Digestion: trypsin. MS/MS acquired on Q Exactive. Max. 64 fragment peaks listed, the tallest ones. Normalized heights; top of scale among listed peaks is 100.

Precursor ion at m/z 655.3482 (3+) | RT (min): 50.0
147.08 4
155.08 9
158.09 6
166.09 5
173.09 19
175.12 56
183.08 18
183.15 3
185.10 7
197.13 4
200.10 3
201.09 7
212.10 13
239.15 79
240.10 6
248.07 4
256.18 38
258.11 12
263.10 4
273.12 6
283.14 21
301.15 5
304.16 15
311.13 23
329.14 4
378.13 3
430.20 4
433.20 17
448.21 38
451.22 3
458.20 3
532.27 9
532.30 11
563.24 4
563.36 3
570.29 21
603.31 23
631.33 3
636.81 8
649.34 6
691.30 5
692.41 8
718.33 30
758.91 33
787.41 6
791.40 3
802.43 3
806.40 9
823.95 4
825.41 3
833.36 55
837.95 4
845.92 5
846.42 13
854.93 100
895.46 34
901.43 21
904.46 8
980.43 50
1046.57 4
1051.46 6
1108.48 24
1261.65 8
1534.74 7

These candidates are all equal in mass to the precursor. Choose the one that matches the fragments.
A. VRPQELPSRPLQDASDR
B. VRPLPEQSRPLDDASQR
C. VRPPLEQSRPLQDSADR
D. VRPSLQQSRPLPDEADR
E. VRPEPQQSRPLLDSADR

C, i.e. VRPPLEQSRPLQDSADR. b and y ions that find a matching peak: 13 for A, 12 for B, 17 for C, 7 for D and 10 for E.

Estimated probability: 99%
Annotated peaks:
| m/z | ion |
|---|---|
| 158.09 | y1-NH3 |
| 175.12 | y1 |
| 239.15 | b2-NH3 |
| 256.18 | b2 |
| 273.12 | y2-NH3 |
| 430.20 | y4-H2O |
| 448.21 | y4 |
| 451.22 | y8++ |
| 532.30 | b9++ |
| 563.24 | y5 |
| 563.36 | b5 |
| 570.29 | y15+++ |
| 636.81 | y11++ |
| 649.34 | parent-H2O+++ |
| 691.30 | y6 |
| 692.41 | b6 |
| 758.91 | b13++ |
| 802.43 | b14++ |
| 806.40 | y14++ |
| 837.95 | b15++ |
| 845.92 | y15-H2O++ |
| 846.42 | y15-NH3++ |
| 854.93 | y15++ |
| 895.46 | b16++ |
| 901.43 | y8 |
| 1046.57 | b9-NH3 |
Likely also present: EAGAFDDAVEER (2+, m/z 654.79): b2 201.09, b3 258.11, y2 304.16, b4 329.14, y3 433.20, y4 532.27, y5 603.31, y6 718.33, y7 833.36, y8 980.43, y9 1051.46, y10 1108.48